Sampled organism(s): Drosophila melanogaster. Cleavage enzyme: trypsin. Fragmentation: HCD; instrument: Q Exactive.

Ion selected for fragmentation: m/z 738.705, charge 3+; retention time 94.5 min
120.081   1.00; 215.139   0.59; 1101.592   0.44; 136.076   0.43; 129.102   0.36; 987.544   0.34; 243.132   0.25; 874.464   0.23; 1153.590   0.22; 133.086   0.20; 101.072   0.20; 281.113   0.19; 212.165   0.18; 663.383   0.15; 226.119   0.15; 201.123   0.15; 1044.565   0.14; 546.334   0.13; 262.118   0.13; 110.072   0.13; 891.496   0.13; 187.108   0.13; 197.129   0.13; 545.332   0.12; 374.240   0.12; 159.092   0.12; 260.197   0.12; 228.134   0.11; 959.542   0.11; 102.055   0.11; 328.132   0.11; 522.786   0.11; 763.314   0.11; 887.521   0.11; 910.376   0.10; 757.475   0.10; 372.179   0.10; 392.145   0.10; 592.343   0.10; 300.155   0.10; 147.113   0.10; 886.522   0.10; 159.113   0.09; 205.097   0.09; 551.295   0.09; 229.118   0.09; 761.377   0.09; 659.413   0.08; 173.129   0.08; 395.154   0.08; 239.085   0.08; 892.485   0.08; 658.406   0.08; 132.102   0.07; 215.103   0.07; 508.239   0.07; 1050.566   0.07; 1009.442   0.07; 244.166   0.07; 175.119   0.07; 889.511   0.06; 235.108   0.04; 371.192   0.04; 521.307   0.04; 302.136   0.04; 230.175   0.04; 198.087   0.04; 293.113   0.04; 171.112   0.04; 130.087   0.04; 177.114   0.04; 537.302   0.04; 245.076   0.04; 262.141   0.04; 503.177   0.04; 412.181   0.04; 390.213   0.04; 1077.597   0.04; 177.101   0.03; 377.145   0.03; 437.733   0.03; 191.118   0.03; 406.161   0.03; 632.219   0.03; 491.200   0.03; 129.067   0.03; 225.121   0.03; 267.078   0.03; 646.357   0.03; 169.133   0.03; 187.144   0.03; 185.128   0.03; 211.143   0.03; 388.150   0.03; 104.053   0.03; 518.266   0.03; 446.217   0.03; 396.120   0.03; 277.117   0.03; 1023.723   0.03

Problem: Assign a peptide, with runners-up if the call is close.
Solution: IEEFEDFVQSVDIAAFNKI - confident, 99%

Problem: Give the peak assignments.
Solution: {"Imm-Q": 101.07, "Imm-E": 102.06, "Imm-F": 120.08, "y1": 132.10, "a2": 215.14, "b2-H2O": 225.12, "b2": 243.13, "y2": 260.20, "DIA internal": 300.16, "SVD internal": 302.14, "DIAA internal": 371.19, "b3": 372.18, "y3": 374.24, "EEF-H2O internal": 388.15, "FNK internal": 390.21, "FED internal": 392.15, "EEF internal": 406.16, "y8-NH3++": 437.73, "y4": 521.31, "y5": 592.34, "y6-NH3": 646.36, "y6": 663.38, "b6": 763.31, "y8-NH3": 874.46, "y8": 891.50, "b7": 910.38, "b8": 1009.44, "y10": 1077.60}

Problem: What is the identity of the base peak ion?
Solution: Peak at m/z 120.081, assigned Imm-F: the immonium ion of phenylalanine.